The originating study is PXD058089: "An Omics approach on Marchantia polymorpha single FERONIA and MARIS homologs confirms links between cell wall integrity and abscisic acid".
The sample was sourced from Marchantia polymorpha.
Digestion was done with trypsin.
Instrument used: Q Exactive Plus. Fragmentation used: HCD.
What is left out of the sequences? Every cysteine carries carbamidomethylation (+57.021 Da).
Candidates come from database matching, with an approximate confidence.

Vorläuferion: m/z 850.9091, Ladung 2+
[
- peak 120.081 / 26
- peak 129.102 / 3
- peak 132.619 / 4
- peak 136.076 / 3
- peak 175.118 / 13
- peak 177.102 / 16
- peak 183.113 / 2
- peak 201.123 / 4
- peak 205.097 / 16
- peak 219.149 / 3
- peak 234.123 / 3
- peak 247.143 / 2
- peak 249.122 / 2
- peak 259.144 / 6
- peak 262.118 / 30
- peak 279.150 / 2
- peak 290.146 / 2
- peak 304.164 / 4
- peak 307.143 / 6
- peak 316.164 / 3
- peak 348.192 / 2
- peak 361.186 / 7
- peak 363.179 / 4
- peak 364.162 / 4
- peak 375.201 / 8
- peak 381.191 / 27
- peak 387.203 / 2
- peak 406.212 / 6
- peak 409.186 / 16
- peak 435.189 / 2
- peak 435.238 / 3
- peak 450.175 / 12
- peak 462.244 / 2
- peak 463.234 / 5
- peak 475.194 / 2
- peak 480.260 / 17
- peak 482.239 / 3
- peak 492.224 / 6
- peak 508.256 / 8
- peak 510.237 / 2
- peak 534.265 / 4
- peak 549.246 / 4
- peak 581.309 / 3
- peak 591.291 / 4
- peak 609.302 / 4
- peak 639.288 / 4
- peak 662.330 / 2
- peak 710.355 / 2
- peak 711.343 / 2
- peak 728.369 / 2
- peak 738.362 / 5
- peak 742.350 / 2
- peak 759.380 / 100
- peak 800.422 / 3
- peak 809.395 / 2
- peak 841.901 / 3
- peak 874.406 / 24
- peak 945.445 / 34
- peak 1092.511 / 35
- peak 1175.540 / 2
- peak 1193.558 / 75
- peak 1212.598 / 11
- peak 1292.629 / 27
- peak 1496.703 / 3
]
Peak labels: y6 759.38; y10 1193.56; y9 1092.51; y8 945.45; b3 262.12; y11 1292.63; a4 381.19; immonium F 120.08; y7 874.41; a5 480.26; b4 409.19; b2 205.10; a2 177.10; y1 175.12; y3 450.18; b5 508.26; b7-18 738.36; b6 609.30; b6-18 591.29; internal-GFV 304.16; y4 549.25; internal-VT 201.12; internal-FV-28 219.15; p-18^2 841.90; a3 234.12; a6 581.31; y12-18^2 711.34; y5 662.33; y2 290.15; internal-TFAD 435.19; internal-FVT 348.19; b8-18 809.40; internal-VT-18 183.11; y6-17 742.35; internal-FV 247.14; internal-TF 249.12; y10-18 1175.54
Best hit: GFGFVTFADPLVCDR (prob. 0.99)
Formula: C78H113N19O22S; Theoretical neutral mass: 1699.8028 Da; Precursor mass error: +0.5 ppm; Share of listed intensity explained: 83%; Bond coverage: 13 of 14; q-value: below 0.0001